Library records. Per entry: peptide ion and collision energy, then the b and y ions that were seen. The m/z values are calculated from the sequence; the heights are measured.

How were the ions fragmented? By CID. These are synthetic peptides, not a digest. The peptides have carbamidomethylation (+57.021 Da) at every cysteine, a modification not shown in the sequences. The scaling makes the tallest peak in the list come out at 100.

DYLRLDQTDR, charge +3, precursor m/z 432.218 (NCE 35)
904.452  1 = b7
776.394  1 = b6
747.363  1 = y6
661.367  1 = b5
634.279  2 = y5
590.309  2 = y9^2
560.767  1 = b9^2
548.283  2 = b4
519.252  5 = y4
508.778  100 = y8^2
503.254  1 = b8^2
452.730  9 = b7^2
452.236  13 = y7^2
392.182  4 = b3
391.194  6 = y3
388.701  4 = b6^2
374.185  2 = y6^2
331.187  1 = b5^2
317.643  1 = y5^2
290.146  1 = y2
279.098  21 = b2
274.645  1 = b4^2
260.130  2 = y4^2
196.100  1 = y3^2
175.119  1 = y1

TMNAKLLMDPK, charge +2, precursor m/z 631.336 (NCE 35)
1115.559  2 = b10
1029.576  4 = y9
1018.506  100 = b9
915.533  3 = y8
903.479  4 = b8
844.496  4 = y7
772.439  4 = b7
716.401  5 = y6
659.354  3 = b6
603.317  5 = y5
580.812  1 = y10^2
558.283  4 = b10^2
546.270  4 = b5
515.292  4 = y9^2
509.757  1 = b9^2
490.233  3 = y4
458.270  1 = y8^2
418.175  2 = b4
359.193  2 = y3
358.704  1 = y6^2
347.138  1 = b3
330.181  1 = b6^2
302.162  1 = y5^2
244.166  42 = y2
233.095  5 = b2

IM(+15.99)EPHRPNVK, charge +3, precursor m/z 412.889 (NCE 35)
991.478  1 = b8
976.532  1 = y8
847.490  1 = y7
780.382  1 = b6
750.437  1 = y6
624.281  1 = b5
613.378  1 = y5
562.287  100 = y9^2
545.777  7 = b9^2
496.243  5 = b8^2
488.770  32 = y8^2
487.222  1 = b4
457.277  4 = y4
439.221  1 = b7^2
424.248  35 = y7^2
390.695  10 = b6^2
390.169  10 = b3
375.722  7 = y6^2
360.224  1 = y3
312.644  1 = b5^2
307.193  2 = y5^2
261.127  6 = b2
246.181  1 = y2
229.142  1 = y4^2
147.113  2 = y1

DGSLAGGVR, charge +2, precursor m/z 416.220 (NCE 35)
716.405  1 = y8
659.383  6 = y7
657.320  4 = b8
572.352  32 = y6
558.252  2 = b7
501.230  6 = b6
459.267  88 = y5
444.209  52 = b5
388.230  100 = y4
373.172  27 = b4
358.706  2 = y8^2
331.209  13 = y3
330.195  8 = y7^2
286.679  2 = y6^2
274.187  3 = y2
260.088  23 = b3
230.137  1 = y5^2
175.119  4 = y1
173.056  4 = b2

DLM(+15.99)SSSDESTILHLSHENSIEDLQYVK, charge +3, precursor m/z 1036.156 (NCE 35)
1924.976  2 = y16
1898.844  1 = b17
1811.892  2 = y15
1769.801  1 = b16
1674.833  1 = y14
1632.742  3 = b15
1561.749  6 = y13
1545.710  5 = b14
1480.677  10 = b26^2
1474.717  4 = y12
1439.674  17 = y25^2
1432.626  8 = b13
1431.143  10 = b25^2
1366.156  100 = y24^2
1349.611  10 = b24^2
1337.658  7 = y11
1322.641  38 = y23^2
1295.567  5 = b12
1285.582  7 = b23^2
1279.125  63 = y22^2
1235.608  36 = y21^2
1229.040  10 = b22^2
1208.616  4 = y10
1182.483  5 = b11
1178.095  25 = y20^2
1171.526  12 = b21^2
1113.574  19 = y19^2
1094.573  3 = y9
1070.058  7 = y18^2
1069.399  2 = b10
1050.463  5 = b19^2
1019.534  31 = y17^2
1007.541  34 = y8
1006.947  10 = b18^2
968.351  3 = b9
962.992  18 = y16^2
949.925  7 = b17^2
906.450  28 = y15^2
894.457  26 = y7
885.404  6 = b16^2
881.319  6 = b8
837.920  15 = y14^2
781.378  8 = y13^2
773.359  5 = b14^2
765.414  7 = y6
752.277  4 = b7
737.862  3 = y12^2
716.817  4 = b13^2
669.333  2 = y11^2
650.387  13 = y5
637.250  4 = b6
604.812  1 = y10^2
550.218  3 = b5
537.303  3 = y4
504.274  1 = y8^2
463.186  2 = b4
409.245  3 = y3
383.211  2 = y6^2
376.154  9 = b3